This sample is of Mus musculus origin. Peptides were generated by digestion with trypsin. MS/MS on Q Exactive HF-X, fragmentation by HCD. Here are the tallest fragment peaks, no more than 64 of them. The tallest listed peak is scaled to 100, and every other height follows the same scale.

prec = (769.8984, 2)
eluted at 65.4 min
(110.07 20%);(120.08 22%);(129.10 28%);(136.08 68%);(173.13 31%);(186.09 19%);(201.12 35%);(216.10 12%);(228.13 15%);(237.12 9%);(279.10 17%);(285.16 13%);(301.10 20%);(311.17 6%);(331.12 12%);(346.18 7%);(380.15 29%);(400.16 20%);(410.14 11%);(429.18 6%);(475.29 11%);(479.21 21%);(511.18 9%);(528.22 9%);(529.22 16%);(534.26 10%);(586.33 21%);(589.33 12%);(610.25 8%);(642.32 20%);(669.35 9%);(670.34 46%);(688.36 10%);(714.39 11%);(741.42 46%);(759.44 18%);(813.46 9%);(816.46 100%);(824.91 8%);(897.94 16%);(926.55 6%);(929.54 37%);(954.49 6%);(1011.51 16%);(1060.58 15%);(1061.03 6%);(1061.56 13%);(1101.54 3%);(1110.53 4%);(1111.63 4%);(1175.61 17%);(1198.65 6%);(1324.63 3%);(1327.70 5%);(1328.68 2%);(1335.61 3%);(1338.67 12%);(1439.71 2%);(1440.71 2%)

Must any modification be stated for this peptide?
None to report.

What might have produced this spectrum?
VTYDMIGGLNSQLK
P(correct): 99%
Other candidates: -

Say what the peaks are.
129.10	y(1)-H2O
136.08	imm. Y
173.13	a(2)
201.12	b(2)
216.10	internal-SQ
228.13	internal-LN
279.10	internal-YD
285.16	internal-GLN
346.18	b(3)-H2O
380.15	internal-TYD
410.14	internal-YDM
475.29	y(4)
479.21	b(4)
511.18	internal-TYDM
589.33	y(5)
610.25	b(5)
759.44	y(7)
816.46	y(8)
929.54	y(9)
1060.58	y(10)
1175.61	y(11)
1338.67	y(12)
1439.71	y(13)
1440.71	y(13) M+1

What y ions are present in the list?
y4, y5, y7, y8, y9, y10, y11, y12 and y13.